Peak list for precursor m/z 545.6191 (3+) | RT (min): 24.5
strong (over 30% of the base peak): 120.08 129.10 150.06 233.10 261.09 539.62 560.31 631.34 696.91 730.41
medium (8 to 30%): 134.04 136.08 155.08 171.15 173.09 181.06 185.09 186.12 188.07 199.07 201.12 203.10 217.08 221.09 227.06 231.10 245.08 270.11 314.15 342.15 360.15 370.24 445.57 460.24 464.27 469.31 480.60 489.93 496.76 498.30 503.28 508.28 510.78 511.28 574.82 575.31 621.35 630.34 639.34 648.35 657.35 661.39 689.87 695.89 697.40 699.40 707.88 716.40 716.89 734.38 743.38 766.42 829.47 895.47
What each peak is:
150.06  y1
221.09  y2
460.24  y8^2
510.78  y9^2
574.82  y10^2
639.34  y11^2
695.89  y12^2
245.08  b2
657.35  b11^2
707.88  b12^2
743.38  b13^2
630.34  y11-H2O^2
227.06  b2-H2O
648.35  b11-H2O^2
734.38  b13-H2O^2
217.08  a2
539.62  precursor-H2O^3
Suggested sequence: EDLEKTRAELKTAM, 99%
Mods: none
Chemical formula: C68H119N19O25S
Monoisotopic mass: 1633.8345 Da
Bonds covered: 8 of 13
From protein: Moesin (MSN, P26038)
Location: 454-467
Protein's organism: Homo sapiens
Observed mass: 1633.835 Da
Order taken from the database: E1-D2, R7-K11

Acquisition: The specimen is from Homo sapiens. Conditions of this sample: material: blood serum; clinical group: healthy; extract: endogenous peptides (below 10 kDa ultrafiltrate, C18 desalted). Sample preparation did not include digestion with a protease. The spectra were recorded on Q Exactive HF.